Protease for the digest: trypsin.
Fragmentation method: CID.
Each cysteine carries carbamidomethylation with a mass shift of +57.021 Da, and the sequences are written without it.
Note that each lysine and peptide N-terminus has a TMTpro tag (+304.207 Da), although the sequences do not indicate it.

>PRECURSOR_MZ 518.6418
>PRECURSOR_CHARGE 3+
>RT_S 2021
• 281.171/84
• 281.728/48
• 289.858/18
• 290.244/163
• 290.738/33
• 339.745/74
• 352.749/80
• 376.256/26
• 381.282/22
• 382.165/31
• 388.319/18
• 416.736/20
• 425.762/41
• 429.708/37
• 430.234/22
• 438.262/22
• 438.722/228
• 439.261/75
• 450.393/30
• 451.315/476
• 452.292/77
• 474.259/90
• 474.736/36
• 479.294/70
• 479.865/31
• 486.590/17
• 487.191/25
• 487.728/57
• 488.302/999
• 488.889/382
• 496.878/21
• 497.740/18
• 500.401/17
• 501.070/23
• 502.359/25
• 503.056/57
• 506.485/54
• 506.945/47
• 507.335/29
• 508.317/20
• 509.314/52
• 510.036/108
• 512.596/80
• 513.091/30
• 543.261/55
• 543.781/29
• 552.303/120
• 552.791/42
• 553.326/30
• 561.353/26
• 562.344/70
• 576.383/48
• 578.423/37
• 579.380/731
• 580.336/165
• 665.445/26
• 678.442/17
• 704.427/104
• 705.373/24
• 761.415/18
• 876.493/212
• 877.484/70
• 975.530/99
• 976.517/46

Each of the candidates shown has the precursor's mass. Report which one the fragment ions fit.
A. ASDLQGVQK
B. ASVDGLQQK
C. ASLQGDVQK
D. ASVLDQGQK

C

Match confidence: 0.99
Explained peaks: 376.26 b1; 416.74 y5-H2O++; 425.76 y5++; 451.32 y1; 562.34 y2-NH3; 576.38 b3; 579.38 y2; 678.44 y3; 704.43 b4; 876.49 b6; 877.48 b6 isotope; 975.53 b7; 976.52 b7 isotope